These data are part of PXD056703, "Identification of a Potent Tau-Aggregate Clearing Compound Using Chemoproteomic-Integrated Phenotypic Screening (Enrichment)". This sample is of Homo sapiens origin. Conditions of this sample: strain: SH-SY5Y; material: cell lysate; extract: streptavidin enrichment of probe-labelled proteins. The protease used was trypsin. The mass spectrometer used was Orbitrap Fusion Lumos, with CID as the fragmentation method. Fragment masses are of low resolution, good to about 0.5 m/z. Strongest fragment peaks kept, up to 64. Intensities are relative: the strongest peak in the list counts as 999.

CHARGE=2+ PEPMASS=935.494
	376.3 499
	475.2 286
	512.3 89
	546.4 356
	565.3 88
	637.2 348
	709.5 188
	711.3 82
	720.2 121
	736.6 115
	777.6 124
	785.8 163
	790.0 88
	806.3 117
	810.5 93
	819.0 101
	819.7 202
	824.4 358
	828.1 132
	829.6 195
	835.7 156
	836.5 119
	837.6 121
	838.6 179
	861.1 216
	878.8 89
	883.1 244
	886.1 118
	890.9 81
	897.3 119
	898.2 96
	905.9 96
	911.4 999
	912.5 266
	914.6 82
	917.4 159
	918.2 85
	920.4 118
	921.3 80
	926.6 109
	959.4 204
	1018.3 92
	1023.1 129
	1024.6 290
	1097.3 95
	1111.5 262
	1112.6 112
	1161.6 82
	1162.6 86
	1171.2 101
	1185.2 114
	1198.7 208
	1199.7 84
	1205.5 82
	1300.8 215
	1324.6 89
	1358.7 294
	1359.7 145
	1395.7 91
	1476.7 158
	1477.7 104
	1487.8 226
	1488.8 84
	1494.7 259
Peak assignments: y1 +K(+229.16) 376.3 | y2 +V 475.2 | y3 +A 546.4 | y4 +Y 709.5 | y5 +D 824.4 | y6 +S 911.4 | y7 +I 1024.6 | y8 +S 1111.5 | y9 +S 1198.7 | y10 +C(+57.02) 1358.7 | y11 +E 1487.8 | y13^2 +GI 829.6 | y14^2 +I 886.1 | b5 512.3 | b9 959.4 | b11 +SD 1161.6 | b12 +Y 1324.6 | b13 +A 1395.7 | b14 +V 1494.7 | b14-18 1476.7 | precursor-18^2 926.6 | y6 iso1 912.5 | y8 iso1 1112.6 | y9 iso1 1199.7 | y10 iso1 1359.7 | b14-18 iso1 1477.7 | y11 iso1 1488.8
Proposed sequence: VIGIEC(+57.02)SSISDYAVK(+229.16)
Estimated probability: 99%
Mods: carbamidomethylation on C6 and a TMT 6/10/11-plex tag on K15
Chemical formula: C79[13C]4H137N18[15N]O27S
Monoisotopic mass: 1868.9757 Da
Backbone bonds with an ion: 13 of 14
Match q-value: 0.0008
Protein match: Protein arginine N-methyltransferase 1 (PRMT1, Q99873)
Residues the ladder does not order: G3-I4